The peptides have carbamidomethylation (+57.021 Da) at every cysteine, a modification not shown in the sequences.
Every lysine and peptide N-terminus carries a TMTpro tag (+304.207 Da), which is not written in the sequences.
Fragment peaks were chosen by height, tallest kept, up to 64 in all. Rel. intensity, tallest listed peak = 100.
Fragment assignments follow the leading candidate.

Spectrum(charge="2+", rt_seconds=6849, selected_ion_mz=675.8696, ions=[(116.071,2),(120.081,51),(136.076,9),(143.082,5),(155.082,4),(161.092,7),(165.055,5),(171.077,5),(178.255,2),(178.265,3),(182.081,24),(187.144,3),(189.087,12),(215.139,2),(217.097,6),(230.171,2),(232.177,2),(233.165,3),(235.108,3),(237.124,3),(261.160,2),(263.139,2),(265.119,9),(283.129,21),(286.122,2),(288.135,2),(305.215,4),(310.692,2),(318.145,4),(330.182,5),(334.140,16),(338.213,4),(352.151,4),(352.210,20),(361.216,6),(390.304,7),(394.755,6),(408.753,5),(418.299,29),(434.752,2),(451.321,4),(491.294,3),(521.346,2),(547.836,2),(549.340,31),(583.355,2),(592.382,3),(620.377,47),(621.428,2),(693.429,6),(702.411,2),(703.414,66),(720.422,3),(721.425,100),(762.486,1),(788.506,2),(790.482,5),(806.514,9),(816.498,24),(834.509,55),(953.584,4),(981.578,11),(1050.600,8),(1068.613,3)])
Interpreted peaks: 182.08 = y1, 283.13 = y2, 418.30 = b1, 549.34 = b2, 620.38 = b3, 721.43 = b4, 834.51 = b5, 981.58 = b6, 1068.61 = b7, 265.12 = y2-H2O, 352.15 = y3-H2O, 703.41 = b4-H2O, 816.50 = b5-H2O, 1050.60 = b7-H2O, 390.30 = a1, 521.35 = a2, 592.38 = a3, 693.43 = a4, 806.51 = a5, 953.58 = a6, 161.09 = internal ST-CO, 171.08 = internal ST-H2O, 187.14 = internal TL-CO, 189.09 = internal ST, 215.14 = internal TL, 217.10 = internal FS-H2O, 233.17 = internal LF-CO, 235.11 = internal FS, 261.16 = internal LF, 120.08 = imm. F, 136.08 = imm. Y, 305.22 = whole tag
Rank 1: LMATLFSTY
Probability: 99%
Modifications: only the fixed ones
Theoretical neutral mass: 1349.7226 Da
Matched intensity: 81%
Bonds covered: 8 of 8
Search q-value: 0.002
Protein: Myosin-6 (Myh6, Q02566)

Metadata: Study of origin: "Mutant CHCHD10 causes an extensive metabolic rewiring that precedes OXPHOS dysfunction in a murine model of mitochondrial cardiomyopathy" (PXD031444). Species: Mus musculus. Digest: trypsin. The instrument was Orbitrap Fusion Lumos, and the fragmentation method was HCD.